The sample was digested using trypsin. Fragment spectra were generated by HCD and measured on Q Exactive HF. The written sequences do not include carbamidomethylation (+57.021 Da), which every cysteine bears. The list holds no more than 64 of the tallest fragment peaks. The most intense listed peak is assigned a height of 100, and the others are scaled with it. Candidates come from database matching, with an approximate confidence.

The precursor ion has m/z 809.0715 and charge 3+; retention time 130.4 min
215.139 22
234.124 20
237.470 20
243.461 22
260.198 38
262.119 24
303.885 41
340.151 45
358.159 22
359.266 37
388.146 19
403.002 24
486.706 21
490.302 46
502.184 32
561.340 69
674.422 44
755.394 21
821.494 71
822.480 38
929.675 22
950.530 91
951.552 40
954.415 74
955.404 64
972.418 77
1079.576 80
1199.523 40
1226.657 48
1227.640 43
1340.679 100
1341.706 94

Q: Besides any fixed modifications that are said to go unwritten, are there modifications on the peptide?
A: Negative.

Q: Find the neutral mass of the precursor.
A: The calculation (m/z − 1.00728) × 3 returns 2424.193 Da.

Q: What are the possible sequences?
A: ELDINSDNAINFEEFLAMVIK, secure, 99%

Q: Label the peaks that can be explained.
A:
y2+: 260.20
y3+: 359.27
y4+: 490.30
y5+: 561.34
y6+: 674.42
y7+: 821.49
y8+: 950.53
y9+: 1079.58
y10+: 1226.66
y11+: 1340.68
b3+: 358.16
b9+: 972.42
b3-H2O+: 340.15
b9-H2O+: 954.42
b9-NH3+: 955.40
a2+: 215.14
int NF-CO: 234.12
int NF: 262.12
int SDNA: 388.15

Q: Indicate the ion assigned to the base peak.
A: The identity of the m/z 1340.679 peak is y11+: the last 11 residues (NFEEFLAMVIK), charge 1+.

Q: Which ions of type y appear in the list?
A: y2, y3, y4, y5, y6, y7, y8, y9, y10 and y11.

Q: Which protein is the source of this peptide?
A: Protein S100-A8 (S100a8, P27005, Mus musculus), residues 57 to 77.

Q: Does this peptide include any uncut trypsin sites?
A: None.